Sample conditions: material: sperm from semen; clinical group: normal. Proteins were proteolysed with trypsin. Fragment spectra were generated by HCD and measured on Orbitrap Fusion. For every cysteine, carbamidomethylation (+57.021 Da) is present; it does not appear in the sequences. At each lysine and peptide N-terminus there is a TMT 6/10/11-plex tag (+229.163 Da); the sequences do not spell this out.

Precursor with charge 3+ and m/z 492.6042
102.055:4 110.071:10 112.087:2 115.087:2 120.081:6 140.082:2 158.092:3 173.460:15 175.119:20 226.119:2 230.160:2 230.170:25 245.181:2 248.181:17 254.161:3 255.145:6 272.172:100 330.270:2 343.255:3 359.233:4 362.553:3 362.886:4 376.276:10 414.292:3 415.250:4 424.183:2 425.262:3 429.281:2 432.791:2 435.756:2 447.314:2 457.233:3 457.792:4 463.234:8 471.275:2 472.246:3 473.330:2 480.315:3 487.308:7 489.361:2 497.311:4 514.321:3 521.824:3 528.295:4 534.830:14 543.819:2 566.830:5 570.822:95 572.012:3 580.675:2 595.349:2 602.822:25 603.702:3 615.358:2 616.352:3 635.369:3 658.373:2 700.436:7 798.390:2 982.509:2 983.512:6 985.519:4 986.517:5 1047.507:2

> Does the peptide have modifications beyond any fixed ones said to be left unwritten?
Yes, it carries oxidation on M7.

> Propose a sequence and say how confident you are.
LAFRPQM(+15.99)DPR (confidence 95%)

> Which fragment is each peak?
112.087 = imm(R-NH3), 120.081 = imm(F), 158.092 = y1-NH3, 175.119 = y1, 230.170 = cleaved tag, 254.161 = y2-H2O, 255.145 = y2-NH3, 272.172 = y2, 343.255 = b1, 359.233 = b4++, 414.292 = b2, 471.275 = precursor-CH4SO+++, 602.822 = b8++, 700.436 = b4-NH3